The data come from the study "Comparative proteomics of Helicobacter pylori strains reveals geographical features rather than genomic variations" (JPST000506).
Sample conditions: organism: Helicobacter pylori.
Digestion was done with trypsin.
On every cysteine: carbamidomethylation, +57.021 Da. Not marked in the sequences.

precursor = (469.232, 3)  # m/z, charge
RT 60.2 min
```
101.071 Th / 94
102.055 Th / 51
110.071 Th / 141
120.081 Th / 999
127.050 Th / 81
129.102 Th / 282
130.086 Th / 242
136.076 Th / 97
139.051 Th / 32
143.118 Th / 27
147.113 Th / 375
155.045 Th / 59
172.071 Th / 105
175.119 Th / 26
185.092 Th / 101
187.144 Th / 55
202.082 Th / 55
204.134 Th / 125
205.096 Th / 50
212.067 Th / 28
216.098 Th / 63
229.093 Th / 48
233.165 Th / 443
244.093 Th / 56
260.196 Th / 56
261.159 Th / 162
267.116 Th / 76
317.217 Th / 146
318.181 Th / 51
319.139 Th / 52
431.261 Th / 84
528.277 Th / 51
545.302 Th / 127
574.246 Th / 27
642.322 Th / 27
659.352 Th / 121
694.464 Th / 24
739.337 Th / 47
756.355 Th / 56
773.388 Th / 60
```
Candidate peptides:
- LFGNSNNNNNGLK (0.99)
Modified residues: none | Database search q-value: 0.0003 | Protein: Cag pathogenicity island protein CagA (CagA, A0A097ZNM1) | Position in protein: 868-880 | Organism: Helicobacter pylori | Neutral mass: 1404.674 Da
Peak annotations: 120.08 = Imm-F, 129.10 = y1-H2O, 130.09 = y1-NH3, 147.11 = y1, 172.07 = internal GN, 202.08 = internal NS, 205.10 = internal FG, 229.09 = internal NN, 233.17 = a2, 260.20 = y2, 261.16 = b2, 317.22 = y3, 318.18 = b3, 319.14 = internal FGN, 431.26 = y4, 528.28 = y5-NH3, 545.30 = y5, 642.32 = y6-NH3, 659.35 = y6, 756.36 = y7-NH3, 773.39 = y7